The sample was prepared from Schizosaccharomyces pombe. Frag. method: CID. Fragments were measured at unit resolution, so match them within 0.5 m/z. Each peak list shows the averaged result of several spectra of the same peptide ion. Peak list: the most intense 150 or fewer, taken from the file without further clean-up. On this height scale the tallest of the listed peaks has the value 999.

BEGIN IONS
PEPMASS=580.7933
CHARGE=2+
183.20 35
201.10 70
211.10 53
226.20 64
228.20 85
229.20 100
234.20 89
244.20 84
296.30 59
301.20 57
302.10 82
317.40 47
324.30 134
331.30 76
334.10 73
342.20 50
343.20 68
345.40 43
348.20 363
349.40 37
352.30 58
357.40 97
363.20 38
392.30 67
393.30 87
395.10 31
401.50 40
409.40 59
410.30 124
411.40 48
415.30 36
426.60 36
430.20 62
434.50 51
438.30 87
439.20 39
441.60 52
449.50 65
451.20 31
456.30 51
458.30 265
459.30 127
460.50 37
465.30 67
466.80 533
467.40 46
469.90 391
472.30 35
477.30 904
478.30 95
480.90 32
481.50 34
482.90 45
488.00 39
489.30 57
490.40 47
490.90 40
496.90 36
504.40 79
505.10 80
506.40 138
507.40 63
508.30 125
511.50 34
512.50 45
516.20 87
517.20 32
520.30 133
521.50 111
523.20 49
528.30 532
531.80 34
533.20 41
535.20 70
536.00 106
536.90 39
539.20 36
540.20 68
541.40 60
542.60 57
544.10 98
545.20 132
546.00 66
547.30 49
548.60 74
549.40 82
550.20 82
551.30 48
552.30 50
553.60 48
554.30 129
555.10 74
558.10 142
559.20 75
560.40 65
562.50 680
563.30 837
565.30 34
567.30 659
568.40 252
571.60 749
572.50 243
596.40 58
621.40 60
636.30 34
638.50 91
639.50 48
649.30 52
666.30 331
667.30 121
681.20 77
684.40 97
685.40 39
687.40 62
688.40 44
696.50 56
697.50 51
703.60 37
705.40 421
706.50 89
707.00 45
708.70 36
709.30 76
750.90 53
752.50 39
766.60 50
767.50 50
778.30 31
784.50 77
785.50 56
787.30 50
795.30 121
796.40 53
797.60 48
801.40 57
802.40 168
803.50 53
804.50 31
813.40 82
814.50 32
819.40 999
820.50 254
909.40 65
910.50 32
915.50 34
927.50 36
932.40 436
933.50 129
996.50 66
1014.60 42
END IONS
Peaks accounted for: a2 201.10, b2-H2O 211.10, b2 229.20, y2 234.20, b3-H2O 324.30, b3 342.20, y3 348.20, y7++ 410.30, b4-H2O 438.30, b4 456.30, y8++ 466.80, y4 477.30, y4 M+1 478.30, y9++ 516.20, b5-H2O 567.30, b5-H2O M+1 568.40, parent-H2O++ 571.60, b6-H2O 666.30, b6 684.40, b6 M+1 685.40, y6 705.40, y6 M+1 706.50, y7-H2O 801.40, y7-NH3 802.40, y7-NH3 M+1 803.50, b7 813.40, b7 M+1 814.50, y7 819.40, y7 M+1 820.50, b8-H2O 909.40, y8-NH3 915.50, b8 927.50, y8 932.40, y8 M+1 933.50, b9-H2O 996.50
Proposed sequence: EVINEVENSK - 0.99
Elemental formula: C48H81N13O20; Theoretical neutral mass: 1159.5721 Da; Intensity explained: 45%; From protein: V-type proton ATPase subunit D (vma8, O59823); Location: 251-260